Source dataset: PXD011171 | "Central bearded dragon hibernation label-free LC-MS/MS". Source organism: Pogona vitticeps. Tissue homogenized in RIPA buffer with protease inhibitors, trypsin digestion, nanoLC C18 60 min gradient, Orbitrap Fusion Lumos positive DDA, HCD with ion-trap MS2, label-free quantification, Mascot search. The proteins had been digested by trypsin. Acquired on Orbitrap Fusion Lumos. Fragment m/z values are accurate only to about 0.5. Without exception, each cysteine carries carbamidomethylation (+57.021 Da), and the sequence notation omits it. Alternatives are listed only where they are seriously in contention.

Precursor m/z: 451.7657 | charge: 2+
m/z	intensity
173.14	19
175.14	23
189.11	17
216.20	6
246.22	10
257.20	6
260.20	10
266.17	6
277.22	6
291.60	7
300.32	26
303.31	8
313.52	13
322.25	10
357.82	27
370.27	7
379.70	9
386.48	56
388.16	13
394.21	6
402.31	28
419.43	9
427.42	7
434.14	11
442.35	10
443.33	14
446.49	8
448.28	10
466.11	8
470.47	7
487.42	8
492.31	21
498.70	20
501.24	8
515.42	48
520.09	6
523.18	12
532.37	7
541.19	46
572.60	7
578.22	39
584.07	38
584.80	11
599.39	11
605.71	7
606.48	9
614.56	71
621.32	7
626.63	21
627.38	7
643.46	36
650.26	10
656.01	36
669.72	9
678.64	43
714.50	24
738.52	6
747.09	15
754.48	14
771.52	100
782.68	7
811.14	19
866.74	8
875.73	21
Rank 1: MGAQIVKR
Assignment confidence: 99%
PTMs: none
Chemical formula: C38H71N13O10S
Mass error: +0.1 ppm
Intensity explained: 37%
Bonds covered: 7 of 7
Taxon: Pogona vitticeps
Measured neutral mass: 901.517 Da
Order not fixed by the main ion series: none
Identified fragments: y(1) (175.14), y(2) (303.31), y(3) (402.31), y(4) (515.42), y(5) (643.46), y(5)²⁺ (322.25), y(6) (714.50), y(6)²⁺ (357.82), y(7) (771.52), y(7)²⁺ (386.48), b(2) (189.11), b(3) (260.20), b(4) (388.16), b(5) (501.24), y(7)-NH3 (754.48), b(4)-H2O (370.27)